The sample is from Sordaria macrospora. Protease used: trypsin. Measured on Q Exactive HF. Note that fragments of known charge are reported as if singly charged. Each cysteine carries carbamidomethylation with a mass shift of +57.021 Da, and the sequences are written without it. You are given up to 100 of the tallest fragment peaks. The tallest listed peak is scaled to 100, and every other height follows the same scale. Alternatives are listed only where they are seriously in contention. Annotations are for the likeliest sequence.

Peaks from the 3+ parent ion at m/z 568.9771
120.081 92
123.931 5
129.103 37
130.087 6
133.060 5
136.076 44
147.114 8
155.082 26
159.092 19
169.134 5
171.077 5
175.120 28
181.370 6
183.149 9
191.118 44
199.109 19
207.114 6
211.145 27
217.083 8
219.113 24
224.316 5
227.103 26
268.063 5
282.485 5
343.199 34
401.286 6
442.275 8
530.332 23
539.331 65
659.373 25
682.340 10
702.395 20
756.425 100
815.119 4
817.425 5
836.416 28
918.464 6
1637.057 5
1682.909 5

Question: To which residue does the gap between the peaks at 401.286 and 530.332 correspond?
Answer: They sit 129.046 apart, and that matches glutamate (E) (residue mass 129.043).

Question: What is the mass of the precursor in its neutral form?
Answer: Using (m/z − 1.00728) × 3, the mass is 1703.909 Da.

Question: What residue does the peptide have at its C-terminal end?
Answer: Arginine, R.

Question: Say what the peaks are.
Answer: y1 175.12, y3 401.29, y4 530.33, y5 659.37, y6 756.43, b6 682.34, b8 836.42

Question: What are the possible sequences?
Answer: KPETPEPGLPEEILR
Estimated confidence: near certain

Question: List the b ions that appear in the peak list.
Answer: b6 and b8.

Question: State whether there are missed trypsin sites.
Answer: The peptide contains none.

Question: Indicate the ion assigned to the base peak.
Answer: The signal at m/z 756.425 corresponds to y6, namely the last 6 residues (PEEILR), charge 1+.